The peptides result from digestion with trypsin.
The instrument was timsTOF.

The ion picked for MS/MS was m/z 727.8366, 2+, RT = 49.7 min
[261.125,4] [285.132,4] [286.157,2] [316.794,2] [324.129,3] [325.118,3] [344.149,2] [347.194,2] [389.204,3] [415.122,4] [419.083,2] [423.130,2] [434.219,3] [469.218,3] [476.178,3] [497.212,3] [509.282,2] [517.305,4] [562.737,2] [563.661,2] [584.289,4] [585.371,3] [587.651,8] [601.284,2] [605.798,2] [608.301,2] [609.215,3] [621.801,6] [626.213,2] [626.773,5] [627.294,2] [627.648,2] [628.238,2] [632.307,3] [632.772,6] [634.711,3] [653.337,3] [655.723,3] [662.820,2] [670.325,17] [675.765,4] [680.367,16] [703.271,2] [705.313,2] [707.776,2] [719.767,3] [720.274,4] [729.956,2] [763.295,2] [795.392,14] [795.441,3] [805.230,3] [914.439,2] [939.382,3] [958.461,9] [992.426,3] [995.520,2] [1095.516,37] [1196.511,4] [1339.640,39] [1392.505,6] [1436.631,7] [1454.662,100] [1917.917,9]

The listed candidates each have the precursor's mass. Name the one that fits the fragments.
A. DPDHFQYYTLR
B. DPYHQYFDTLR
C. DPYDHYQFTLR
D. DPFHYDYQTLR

Choose D, DPFHYDYQTLR. Looking at matched b and y ions, we get 3 for A, 3 for B, 4 for C and 9 for D.

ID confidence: 99%
Interpreted peaks:
| m/z | ion |
|---|---|
| 389.204 | y6-H2O^2 |
| 469.218 | a4 |
| 497.212 | b4 |
| 517.305 | y4 |
| 621.801 | y9^2 |
| 670.325 | y10^2 |
| 680.367 | y5 |
| 795.392 | y6 |
| 958.461 | y7 |
| 1095.516 | y8 |
| 1339.640 | y10 |
| 1454.662 | p |